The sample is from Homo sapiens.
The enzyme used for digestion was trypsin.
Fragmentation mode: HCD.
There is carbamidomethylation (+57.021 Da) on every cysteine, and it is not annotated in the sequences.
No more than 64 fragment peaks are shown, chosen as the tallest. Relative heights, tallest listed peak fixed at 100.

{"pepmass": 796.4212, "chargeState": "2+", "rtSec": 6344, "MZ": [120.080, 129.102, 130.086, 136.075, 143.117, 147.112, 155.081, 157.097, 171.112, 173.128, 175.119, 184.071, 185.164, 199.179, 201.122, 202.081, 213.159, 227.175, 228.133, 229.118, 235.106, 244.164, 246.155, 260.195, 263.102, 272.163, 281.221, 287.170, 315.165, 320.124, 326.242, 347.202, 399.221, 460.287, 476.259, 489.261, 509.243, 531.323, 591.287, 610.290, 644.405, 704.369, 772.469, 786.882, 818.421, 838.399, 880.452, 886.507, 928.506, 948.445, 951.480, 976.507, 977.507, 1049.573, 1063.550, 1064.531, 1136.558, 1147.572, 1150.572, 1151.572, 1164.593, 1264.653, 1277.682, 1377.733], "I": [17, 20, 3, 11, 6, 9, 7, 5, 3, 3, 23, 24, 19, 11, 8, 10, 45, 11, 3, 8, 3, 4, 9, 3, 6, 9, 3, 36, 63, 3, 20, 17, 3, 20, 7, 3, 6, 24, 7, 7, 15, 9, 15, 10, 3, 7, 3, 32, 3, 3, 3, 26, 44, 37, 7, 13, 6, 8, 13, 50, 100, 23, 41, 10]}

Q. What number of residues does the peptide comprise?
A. The peptide is 14 residues long.

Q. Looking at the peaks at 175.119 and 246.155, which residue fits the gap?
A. The step is 71.036; alanine (A) has residue mass 71.037 and matches it.

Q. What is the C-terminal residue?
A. R, arginine.

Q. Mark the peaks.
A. y(1) +R at 175.119 | y(2) +A at 246.155 | y(3) +T at 347.202 | y(4) +L at 460.287 | y(5) +A at 531.323 | y(6) +L at 644.405 | y(7) +Q at 772.469 | y(8) +N at 886.507 | y(9) +Y at 1049.573 | y(10) +D at 1164.593 | y(11) +I at 1277.682 | b(2) +[Carbamyl]-TG at 202.081 | b(3) +L at 315.165 | b(8) at 948.445 | y(10)-NH3 at 1147.572 | b(2)-H2O at 184.071 | a(3) at 287.170 | GL-CO internal at 143.117 | GL internal at 171.112 | LI-CO internal at 199.179 | ID-CO internal at 201.122 | LI internal at 227.175 | ID internal at 229.118 | GLID internal at 399.221 | immonium Y at 136.075

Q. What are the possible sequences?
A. [Carbamyl]-TGLIDYNQLALTAR
How sure: 99%

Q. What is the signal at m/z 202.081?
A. It is b(2) at m/z 202.081: the first 2 residues (TG), charge 1+.